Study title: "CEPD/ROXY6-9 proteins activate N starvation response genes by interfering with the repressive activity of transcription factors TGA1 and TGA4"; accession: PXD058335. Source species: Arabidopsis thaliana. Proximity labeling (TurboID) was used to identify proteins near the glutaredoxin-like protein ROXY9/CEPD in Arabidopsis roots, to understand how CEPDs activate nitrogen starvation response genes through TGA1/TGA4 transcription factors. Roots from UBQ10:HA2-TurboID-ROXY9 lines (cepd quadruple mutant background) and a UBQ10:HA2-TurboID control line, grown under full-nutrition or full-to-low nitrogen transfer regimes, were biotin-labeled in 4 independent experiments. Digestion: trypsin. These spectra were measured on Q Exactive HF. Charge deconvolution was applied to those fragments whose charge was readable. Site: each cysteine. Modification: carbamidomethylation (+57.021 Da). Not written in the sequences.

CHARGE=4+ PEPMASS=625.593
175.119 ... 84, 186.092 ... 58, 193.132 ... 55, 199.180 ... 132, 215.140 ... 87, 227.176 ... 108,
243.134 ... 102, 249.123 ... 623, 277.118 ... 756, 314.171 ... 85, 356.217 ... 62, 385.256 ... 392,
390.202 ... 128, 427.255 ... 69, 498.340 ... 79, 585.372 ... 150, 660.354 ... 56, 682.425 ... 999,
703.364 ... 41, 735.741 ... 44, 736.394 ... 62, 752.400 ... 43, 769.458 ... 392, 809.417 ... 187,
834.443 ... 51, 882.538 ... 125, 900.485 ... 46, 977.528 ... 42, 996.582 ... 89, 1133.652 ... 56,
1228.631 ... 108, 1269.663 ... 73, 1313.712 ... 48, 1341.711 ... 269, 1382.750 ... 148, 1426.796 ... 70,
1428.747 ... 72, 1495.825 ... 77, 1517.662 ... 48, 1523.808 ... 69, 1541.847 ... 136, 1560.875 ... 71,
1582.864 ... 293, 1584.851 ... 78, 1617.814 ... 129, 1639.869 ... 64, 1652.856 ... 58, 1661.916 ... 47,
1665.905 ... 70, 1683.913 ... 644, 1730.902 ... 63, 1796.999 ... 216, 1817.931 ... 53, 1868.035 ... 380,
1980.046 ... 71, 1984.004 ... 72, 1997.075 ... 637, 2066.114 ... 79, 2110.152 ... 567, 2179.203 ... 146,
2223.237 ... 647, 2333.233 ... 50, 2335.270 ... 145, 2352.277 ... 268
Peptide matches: no peptide assigned
Observed mass: 2498.343 Da